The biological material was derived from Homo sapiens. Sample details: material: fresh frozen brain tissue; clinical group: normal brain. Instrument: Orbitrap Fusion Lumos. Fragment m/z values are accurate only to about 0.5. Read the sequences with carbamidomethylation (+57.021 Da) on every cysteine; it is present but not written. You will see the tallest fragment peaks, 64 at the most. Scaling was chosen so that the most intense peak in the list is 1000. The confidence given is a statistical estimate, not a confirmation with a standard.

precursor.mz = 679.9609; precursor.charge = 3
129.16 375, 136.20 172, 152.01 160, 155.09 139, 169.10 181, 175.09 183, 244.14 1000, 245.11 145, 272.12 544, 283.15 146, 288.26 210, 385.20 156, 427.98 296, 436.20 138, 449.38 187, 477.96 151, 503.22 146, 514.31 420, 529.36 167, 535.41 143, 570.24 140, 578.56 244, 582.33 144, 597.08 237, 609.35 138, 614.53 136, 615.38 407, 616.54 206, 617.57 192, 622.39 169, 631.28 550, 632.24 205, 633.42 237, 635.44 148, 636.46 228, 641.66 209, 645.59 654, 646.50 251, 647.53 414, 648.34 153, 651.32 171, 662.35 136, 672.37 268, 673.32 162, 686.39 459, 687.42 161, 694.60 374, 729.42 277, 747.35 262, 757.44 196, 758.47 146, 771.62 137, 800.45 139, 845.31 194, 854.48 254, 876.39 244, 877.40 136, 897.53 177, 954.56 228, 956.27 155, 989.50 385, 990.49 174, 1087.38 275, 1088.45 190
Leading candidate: GNKS(+79.97)PSPPDGS(+79.97)PAATPEIR
Match confidence: 0.75
Close rivals: GNKSPS(+79.97)PPDGS(+79.97)PAATPEIR, probability 0.15; GNKS(+79.97)PS(+79.97)PPDGSPAATPEIR, probability 0.05
Source protein: Myc box-dependent-interacting protein 1 (BIN1, O00499); Location: 293-311; Species: Homo sapiens
Matched peaks (first sequence):
  155.09 b2-NH3
  175.09 y1
  272.12 a3
  288.26 y2
  427.98 y8 2+
  514.31 y4
  615.38 y5
  616.54 y5 iso1
  645.59 y12 2+ or y13-H3PO4 2+
  647.53 p-H3PO4 3+
  651.32 b6
  686.39 y6
  687.42 y6 iso1
  694.60 y13 2+
  747.35 b8-H3PO4
  757.44 y7
  845.31 b8
  854.48 y8